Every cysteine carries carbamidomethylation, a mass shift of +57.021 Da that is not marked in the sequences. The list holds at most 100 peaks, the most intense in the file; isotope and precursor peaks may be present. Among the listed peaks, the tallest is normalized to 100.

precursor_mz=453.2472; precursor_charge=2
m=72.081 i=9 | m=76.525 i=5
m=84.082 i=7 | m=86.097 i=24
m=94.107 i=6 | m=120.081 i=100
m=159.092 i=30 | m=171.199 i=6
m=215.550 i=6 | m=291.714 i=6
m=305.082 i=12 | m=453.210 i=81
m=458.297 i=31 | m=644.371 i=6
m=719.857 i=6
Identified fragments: imm. F (120.081) | y4 (458.297) | imm. W (159.092) | imm. L/I (86.097) | imm. K-NH3 (84.082) | y5 (644.371)
Top hit: GGFWPTLK, probability 90%
Mods: none | Elemental formula: C45H64N10O10 | Calculated mass: 904.4807 Da | Cleavages seen: 2 of 7 | Protein: Siderophore iron transporter (SMACR_06384, A0A8S8ZNW5) | Residues: 272-279 | Protein's organism: Sordaria macrospora | Observed mass: 904.480 Da

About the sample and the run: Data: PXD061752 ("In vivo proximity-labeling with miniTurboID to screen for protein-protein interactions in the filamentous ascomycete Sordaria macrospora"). The sample originates from Sordaria macrospora. Experimental condition: material: mycelium, biotin affinity-enriched proteins; medium: Biomalt maize medium. Proteins were proteolysed with trypsin. Instrument of acquisition: Q Exactive HF. Fragment peaks have been charge-reduced to 1+ wherever their charge could be determined.